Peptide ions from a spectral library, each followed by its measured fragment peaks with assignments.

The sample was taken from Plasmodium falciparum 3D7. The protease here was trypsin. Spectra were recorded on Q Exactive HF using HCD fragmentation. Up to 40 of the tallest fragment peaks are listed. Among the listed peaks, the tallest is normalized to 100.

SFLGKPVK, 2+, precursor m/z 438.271
70.066 | 21 <imm P>,
72.081 | 12 <imm V>,
74.061 | 4,
84.045 | 7,
84.081 | 32 <imm K-NH3>,
86.097 | 51 <imm L/I>,
87.056 | 10,
88.040 | 3,
101.071 | 4,
102.055 | 5,
110.072 | 7,
120.081 | 25 <imm F>,
129.103 | 38 <y1-H2O>,
130.086 | 12 <y1-NH3>,
136.076 | 10,
143.118 | 4,
147.113 | 21 <y1>,
162.092 | 6,
169.133 | 12 <internal PV-CO>,
175.119 | 6,
186.123 | 8 <internal GK>,
197.129 | 12 <internal PV>,
201.124 | 5,
207.113 | 100 <a2>,
219.892 | 9,
219.919 | 11,
233.165 | 4,
235.108 | 16 <b2>,
244.166 | 4,
246.182 | 4 <y2>,
325.223 | 5 <y3-H2O>,
343.234 | 43 <y3>,
389.851 | 4,
410.830 | 3,
419.836 | 7,
528.350 | 16 <y5>,
641.434 | 16 <y6>,
696.337 | 7,
792.408 | 6,
793.396 | 3
Posterior probability: 99%

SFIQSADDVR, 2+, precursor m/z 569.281
84.045 | 19 <imm Q-NH3>,
84.081 | 18,
86.097 | 100 <imm L/I>,
87.056 | 10,
101.071 | 11 <imm Q>,
102.055 | 7,
110.071 | 8,
120.081 | 20 <imm F>,
129.102 | 21,
130.086 | 5,
131.117 | 7,
136.076 | 16,
141.102 | 6,
143.117 | 5,
147.113 | 7,
158.092 | 6 <y1-NH3>,
159.076 | 4 <internal SA>,
169.097 | 4,
173.128 | 7,
175.119 | 18 <y1>,
185.165 | 5,
197.129 | 5,
198.088 | 4,
207.113 | 67 <a2>,
220.060 | 31,
233.164 | 4,
235.107 | 32 <b2>,
242.149 | 6 <internal IQ>,
274.187 | 60 <y2>,
389.213 | 8 <y3>,
408.156 | 4,
517.631 | 5,
550.789 | 5,
575.275 | 6 <y5>,
662.311 | 28 <y6>,
772.347 | 8 <y7-H2O>,
773.342 | 13 <y7-NH3>,
774.334 | 4,
790.369 | 19 <y7>,
903.455 | 11 <y8>
Posterior probability: 99%